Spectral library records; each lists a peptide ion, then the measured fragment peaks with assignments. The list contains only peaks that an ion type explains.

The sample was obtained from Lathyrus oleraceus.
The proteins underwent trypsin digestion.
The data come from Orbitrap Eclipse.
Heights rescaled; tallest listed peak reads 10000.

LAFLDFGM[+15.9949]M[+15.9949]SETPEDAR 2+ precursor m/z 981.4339
120.080 5470 (F immonium);
157.133 1163 (a_2);
175.118 1525 (y_1);
185.129 1202 (b_2);
246.156 5198 (y_2);
320.126 1139 (DFG internal);
332.196 4489 (b_3);
361.181 837 (y_3);
376.186 2963 (FLD internal);
587.277 10000 (y_5);
688.327 3715 (y_6);
817.365 1610 (y_7);
904.400 3094 (y_8);
987.434 1880 (y_9-CH4SO);
1051.432 2201 (y_9);
1127.497 1707 (b_10-H2O);
1134.469 1212 (y_10-CH4SO);
1191.490 5921 (y_11-CH4SO);
1255.493 4001 (y_11);
1338.556 2597 (y_12-CH4SO);
1402.561 1578 (y_12);
1453.593 3188 (y_13-CH4SO);
1517.584 2267 (y_13)
Assignment confidence: 99%

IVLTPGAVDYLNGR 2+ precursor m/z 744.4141
136.076 105 (Y immonium);
155.081 164 (PG internal);
185.165 2417 (a_2);
187.144 343 (LT-CO internal);
213.160 2537 (b_2);
215.139 887 (LT internal);
226.119 355 (PGA internal);
296.197 186 (VLT-H2O internal);
314.208 433 (VLT internal);
325.188 231 (PGAV internal);
326.244 1019 (b_3);
346.184 176 (y_3);
399.297 101 (a_4);
409.282 225 (b_4-H2O);
427.292 687 (b_4);
440.215 315 (PGAVD internal);
459.268 215 (y_4);
531.273 3286 (y_10 2+);
572.791 143 (y_11-H2O 2+);
581.797 624 (y_11 2+);
622.332 1638 (y_5);
629.334 414 (y_12-H2O 2+);
735.407 194 (parent-H2O 2+);
737.358 1095 (y_6);
836.426 800 (y_7);
907.462 490 (y_8);
964.484 1395 (y_9);
1043.528 125 (y_10-H2O);
1044.510 296 (y_10-NH3);
1061.536 10000 (y_10);
1162.583 1404 (y_11);
1257.659 111 (y_12-H2O);
1275.668 1257 (y_12)
Assignment confidence: 99%

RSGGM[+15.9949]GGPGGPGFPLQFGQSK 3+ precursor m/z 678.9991
120.080 1986 (F immonium);
127.086 269 (GP-CO internal);
129.101 345 (y_1-H2O);
155.081 716 (GP internal);
212.102 519 (GGP internal);
234.144 385 (y_2);
281.623 277 (b_6 2+);
302.149 301 (PGF internal);
310.134 639 (b_7 2+);
339.203 770 (PLQ internal);
358.661 249 (b_8 2+);
378.166 266 (b_9-H2O 2+);
387.172 781 (b_9 2+);
406.676 333 (b_10-H2O 2+);
415.682 588 (b_10 2+);
419.225 877 (y_4);
452.748 1903 (y_8 2+);
464.210 332 (b_11 2+);
483.714 753 (b_12-H2O 2+);
492.719 862 (b_12 2+);
526.282 485 (y_9 2+);
555.263 370 (b_7-CH4SO);
566.290 1702 (y_5);
603.319 790 (y_11 2+);
619.262 2103 (b_7);
671.353 355 (PLQFGQ internal);
672.993 487 (parent-H2O 3+);
676.344 253 (y_6-H2O);
677.326 791 (y_6-NH3);
694.352 1494 (y_6);
708.867 325 (y_14 2+);
709.339 439 (b_9-CH4SO);
766.359 1202 (b_10-CH4SO);
773.336 1031 (b_9);
807.438 1190 (y_7);
830.358 4385 (b_10);
886.475 257 (y_8-H2O);
887.464 468 (y_8-NH3);
904.489 10000 (y_8);
920.433 1002 (b_12-CH4SO);
984.432 3110 (b_12);
1051.556 698 (y_9);
1067.500 782 (b_13-CH4SO);
1103.506 883 (a_13);
1108.582 937 (y_10);
1131.500 2007 (b_13);
1205.632 1381 (y_11)
Assignment confidence: 99%

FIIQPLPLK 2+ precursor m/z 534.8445
84.044 325 (Q-NH3 immonium);
84.080 226 (K-NH3 immonium);
86.096 3667 (L/I immonium);
101.071 111 (Q immonium);
120.081 5005 (F immonium);
129.102 439 (y_1-H2O);
130.086 296 (y_1-NH3);
147.113 767 (y_1);
183.149 905 (PL-CO internal);
199.180 388 (II-CO internal);
211.144 732 (PL internal);
227.176 188 (II internal);
233.165 10000 (a_2);
242.150 2036 (IQ internal);
260.197 265 (y_2);
261.160 3513 (b_2);
308.197 177 (PLP internal);
339.204 475 (IQP internal);
339.239 290 (y_3-H2O);
355.234 190 (IIQ internal);
357.250 6392 (y_3);
374.244 423 (b_3);
421.281 383 (PLPL internal);
452.287 304 (IIQP internal);
470.334 486 (y_4);
502.302 103 (b_4);
567.387 7666 (y_5);
678.418 3008 (y_6-NH3);
695.444 587 (y_6);
808.528 6611 (y_7);
921.614 513 (y_8)
Assignment confidence: 99%